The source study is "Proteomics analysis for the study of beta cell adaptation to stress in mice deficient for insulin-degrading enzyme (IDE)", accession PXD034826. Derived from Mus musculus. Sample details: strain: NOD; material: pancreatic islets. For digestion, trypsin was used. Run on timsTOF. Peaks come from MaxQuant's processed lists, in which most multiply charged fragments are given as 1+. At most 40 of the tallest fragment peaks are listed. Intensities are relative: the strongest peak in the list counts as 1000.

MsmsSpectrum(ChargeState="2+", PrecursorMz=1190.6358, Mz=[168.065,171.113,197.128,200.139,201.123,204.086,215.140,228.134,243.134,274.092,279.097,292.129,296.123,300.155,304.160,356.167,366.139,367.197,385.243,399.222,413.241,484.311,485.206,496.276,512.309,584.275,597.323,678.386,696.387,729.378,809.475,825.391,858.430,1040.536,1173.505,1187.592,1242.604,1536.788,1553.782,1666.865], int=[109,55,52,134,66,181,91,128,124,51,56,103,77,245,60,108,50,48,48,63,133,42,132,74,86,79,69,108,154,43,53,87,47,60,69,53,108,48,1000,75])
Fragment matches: 171.113 -> b2, 197.128 -> internal TI-H2O, 201.123 -> internal VT, 215.140 -> internal TI, 243.134 -> internal EI, 300.155 -> b3, 367.197 -> y2, 385.243 -> a4, 399.222 -> internal GEIV, 413.241 -> b4, 484.311 -> a5, 512.309 -> b5, 696.387 -> b7-H2O, 809.475 -> b8-H2O, 825.391 -> y6, 1242.604 -> y10, 1553.782 -> y13, 1666.865 -> y14
Proposed peptide: LGEIVTTIPTIGFNVETVEYK(+57.02)
ID confidence: very weak
Other contenders: LGEIVTTIPTIGFNVETVE(+57.02)YK, very weak; LGEIVTTIPTIGFNVE(+57.02)TVEYK, very weak
The peaks do not settle the modification site.